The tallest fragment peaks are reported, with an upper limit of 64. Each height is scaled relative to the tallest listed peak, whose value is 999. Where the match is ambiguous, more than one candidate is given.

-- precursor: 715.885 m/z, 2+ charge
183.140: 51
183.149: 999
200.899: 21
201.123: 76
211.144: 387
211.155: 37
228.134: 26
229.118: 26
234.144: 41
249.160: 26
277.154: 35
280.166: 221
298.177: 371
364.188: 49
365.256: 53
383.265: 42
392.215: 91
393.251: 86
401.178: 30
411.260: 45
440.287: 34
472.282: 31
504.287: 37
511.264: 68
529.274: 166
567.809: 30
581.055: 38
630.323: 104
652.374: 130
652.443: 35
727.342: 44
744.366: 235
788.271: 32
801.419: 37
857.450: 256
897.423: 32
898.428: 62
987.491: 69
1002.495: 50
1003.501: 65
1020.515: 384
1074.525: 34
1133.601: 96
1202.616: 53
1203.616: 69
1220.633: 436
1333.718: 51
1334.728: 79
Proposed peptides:
#1 PISIYINTHGTSK [99%]
Modifications: none; Molecular formula: C64H103N17O20; Calculated monoisotopic mass: 1429.7565 Da; Protein: S-adenosylmethionine synthase (metK, Q8KEG7); Residues: 324-336; Taxon: Chlorobaculum tepidum; Observed mass: 1429.755 Da; Order taken from the database: G10-T11, S12-K13
Ion assignments:
183.149 → a_2
201.123 → internal IS
211.144 → b_2
228.134 → internal IN
234.144 → y_2
249.160 → internal IY-28
277.154 → internal IY
280.166 → b_3-18
298.177 → b_3
364.188 → internal SIY
383.265 → a_4
392.215 → y_4
393.251 → b_4-18
411.260 → b_4
511.264 → y_5-18
529.274 → y_5
630.323 → y_6
727.342 → y_7-17
744.366 → y_7
857.450 → y_8
1002.495 → y_9-18
1020.515 → y_9
1133.601 → y_10
1202.616 → y_11-18
1203.616 → y_11-18+i
1220.633 → y_11
1333.718 → y_12
1334.728 → y_12+i

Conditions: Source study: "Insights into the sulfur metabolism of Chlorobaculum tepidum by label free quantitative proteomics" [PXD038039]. The sample was obtained from Chlorobaculum tepidum TLS. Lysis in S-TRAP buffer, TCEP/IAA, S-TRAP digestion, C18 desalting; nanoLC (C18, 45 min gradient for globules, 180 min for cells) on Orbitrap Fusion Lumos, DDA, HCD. Sample details: material: whole cell lysate; time: 20 hours post incubation. The protein sample was treated with trypsin for digestion. The technique used to fragment the peptides was HCD.